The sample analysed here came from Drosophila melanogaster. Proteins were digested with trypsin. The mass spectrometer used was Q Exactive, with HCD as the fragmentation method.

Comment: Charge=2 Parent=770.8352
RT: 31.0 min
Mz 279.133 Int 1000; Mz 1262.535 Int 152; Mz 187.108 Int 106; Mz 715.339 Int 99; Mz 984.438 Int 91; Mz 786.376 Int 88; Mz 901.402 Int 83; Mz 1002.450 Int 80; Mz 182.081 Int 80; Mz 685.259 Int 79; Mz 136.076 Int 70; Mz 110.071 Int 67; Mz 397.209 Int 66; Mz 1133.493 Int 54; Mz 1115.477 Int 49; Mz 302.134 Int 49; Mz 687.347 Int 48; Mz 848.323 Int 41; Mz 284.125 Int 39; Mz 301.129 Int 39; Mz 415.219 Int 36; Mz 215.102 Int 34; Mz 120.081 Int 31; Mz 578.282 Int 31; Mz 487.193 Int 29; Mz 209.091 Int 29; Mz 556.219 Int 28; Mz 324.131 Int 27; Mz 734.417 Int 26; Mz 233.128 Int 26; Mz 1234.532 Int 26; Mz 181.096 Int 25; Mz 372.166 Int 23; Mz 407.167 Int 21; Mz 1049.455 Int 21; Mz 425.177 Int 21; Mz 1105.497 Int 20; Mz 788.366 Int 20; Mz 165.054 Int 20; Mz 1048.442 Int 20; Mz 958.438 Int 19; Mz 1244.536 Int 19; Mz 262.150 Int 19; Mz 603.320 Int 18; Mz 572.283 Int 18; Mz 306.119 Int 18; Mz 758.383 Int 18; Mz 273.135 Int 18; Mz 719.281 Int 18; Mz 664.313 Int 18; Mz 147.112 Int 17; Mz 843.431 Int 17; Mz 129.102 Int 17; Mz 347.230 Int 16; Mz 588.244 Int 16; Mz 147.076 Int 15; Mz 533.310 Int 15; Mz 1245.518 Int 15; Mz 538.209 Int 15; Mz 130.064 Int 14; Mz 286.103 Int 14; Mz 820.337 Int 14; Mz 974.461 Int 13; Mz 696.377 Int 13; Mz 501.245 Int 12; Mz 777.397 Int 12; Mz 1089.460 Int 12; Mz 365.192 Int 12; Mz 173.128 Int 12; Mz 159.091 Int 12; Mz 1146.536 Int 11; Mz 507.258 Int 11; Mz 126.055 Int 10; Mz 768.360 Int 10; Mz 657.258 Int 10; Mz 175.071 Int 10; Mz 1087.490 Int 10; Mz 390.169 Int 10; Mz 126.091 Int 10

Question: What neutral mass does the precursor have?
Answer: Taking the proton mass 1.00728 off the m/z and then multiplying by 2 gives 1539.656 Da.

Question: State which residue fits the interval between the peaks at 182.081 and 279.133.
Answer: Gap of 97.052 observed, consistent with residue mass 97.053 for proline (P).

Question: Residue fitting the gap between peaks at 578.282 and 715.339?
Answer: Difference 137.057, in line with histidine (H) (residue mass 137.059).

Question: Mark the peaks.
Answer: [(279.133, "y2+"), (1262.535, "b11+"), (187.108, "a2+"), (715.339, "b6+"), (984.438, "b9-H2O+"), (786.376, "b7+"), (901.402, "b8+"), (1002.450, "b9+"), (182.081, "y1+"), (136.076, "Imm-Y"), (110.071, "Imm-H"), (397.209, "b4-H2O+"), (1133.493, "b10+"), (1115.477, "b10-H2O+"), (302.134, "b3+"), (687.347, "a6+"), (284.125, "b3-H2O+"), (301.129, "internal YH"), (415.219, "b4+"), (215.102, "b2+"), (578.282, "b5+"), (487.193, "internal YHAD"), (324.131, "internal HAD"), (1234.532, "a11+"), (372.166, "internal YHA"), (425.177, "internal HADT"), (1105.497, "a10+"), (758.383, "a7+"), (273.135, "internal YH-CO"), (974.461, "a9+"), (501.245, "internal SIYH"), (768.360, "b7-H2O+"), (390.169, "y3-H2O+")]

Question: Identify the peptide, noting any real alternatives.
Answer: DVSIYHADTMEPY [0.99]

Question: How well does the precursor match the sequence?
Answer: +0.4 ppm, based on a calculated m/z of 770.8349.

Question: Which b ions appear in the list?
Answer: b2, b3, b4, b5, b6, b7, b8, b9, b10 and b11.

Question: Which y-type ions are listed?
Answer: y1 and y2.